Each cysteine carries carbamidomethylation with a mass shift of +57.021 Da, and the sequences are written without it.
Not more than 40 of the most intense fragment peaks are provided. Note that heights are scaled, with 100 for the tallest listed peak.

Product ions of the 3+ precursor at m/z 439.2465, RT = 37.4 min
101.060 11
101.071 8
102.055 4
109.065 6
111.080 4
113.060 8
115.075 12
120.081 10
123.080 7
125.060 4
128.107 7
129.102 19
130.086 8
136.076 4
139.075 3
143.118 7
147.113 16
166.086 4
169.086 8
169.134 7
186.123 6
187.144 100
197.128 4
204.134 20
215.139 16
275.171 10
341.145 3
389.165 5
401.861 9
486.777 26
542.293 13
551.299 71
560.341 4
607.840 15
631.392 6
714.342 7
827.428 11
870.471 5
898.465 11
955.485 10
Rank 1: TLEGLREELAGK
Certainty: 0.99
Alternative assignments: none in contention
Formula: C56H98N16O20
Calculated mass: 1314.7143 Da
Intensity explained: 64%
Bond coverage: 6 of 11
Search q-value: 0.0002
Source protein: NADPH-dependent F420 reductase (npdG, D6AY27)
Residues: 102-113
Protein's organism: Streptomyces albidoflavus
Residues the ladder does not order: G4-L9
Ions assigned: 147.113: y1; 204.134: y2; 275.171: y3; 486.777: y9^2+; 551.299: y10^2+; 607.840: y11^2+; 215.139: b2; 129.102: y1-18; 130.086: y1-17; 186.123: y2-18; 542.293: y10-18^2+; 197.128: b2-18; 187.144: a2; 102.055: Imm-E

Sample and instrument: The digest was prepared with trypsin. Spectra were acquired by HCD fragmentation; the instrument was Orbitrap Exploris 480.